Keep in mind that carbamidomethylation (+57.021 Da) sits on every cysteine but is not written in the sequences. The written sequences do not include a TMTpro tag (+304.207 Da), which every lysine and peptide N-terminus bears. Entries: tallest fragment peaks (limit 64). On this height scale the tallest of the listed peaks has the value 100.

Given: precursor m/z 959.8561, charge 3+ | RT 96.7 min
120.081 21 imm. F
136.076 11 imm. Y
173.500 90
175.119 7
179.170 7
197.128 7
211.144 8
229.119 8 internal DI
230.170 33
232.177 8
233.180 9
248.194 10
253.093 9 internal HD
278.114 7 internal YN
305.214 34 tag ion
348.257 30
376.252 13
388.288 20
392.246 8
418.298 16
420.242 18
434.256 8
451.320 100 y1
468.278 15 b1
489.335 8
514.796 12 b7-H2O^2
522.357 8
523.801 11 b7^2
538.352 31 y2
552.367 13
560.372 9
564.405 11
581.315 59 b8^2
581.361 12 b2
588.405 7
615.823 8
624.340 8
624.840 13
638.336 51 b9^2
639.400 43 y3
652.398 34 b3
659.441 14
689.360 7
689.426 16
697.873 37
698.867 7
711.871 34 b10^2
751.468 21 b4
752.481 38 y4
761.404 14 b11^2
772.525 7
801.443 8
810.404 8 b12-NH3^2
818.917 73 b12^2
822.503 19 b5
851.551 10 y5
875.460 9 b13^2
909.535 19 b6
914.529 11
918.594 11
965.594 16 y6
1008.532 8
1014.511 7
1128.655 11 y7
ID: YLAVASHDNFVDIYNVLTSK - very strong
Modifications: only the fixed ones
Theoretical neutral mass: 2876.5569 Da
Precursor error: -3.6 ppm
Explained intensity: 59%
Observed mass: 2876.546 Da
Stretches of unproven order: none

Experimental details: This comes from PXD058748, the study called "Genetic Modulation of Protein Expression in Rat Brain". The analysed material came from Rattus norvegicus. The sample: material: whole brain. Proteolysis was carried out with trypsin. The measurements used Orbitrap Fusion as the mass spectrometer and HCD for fragmentation.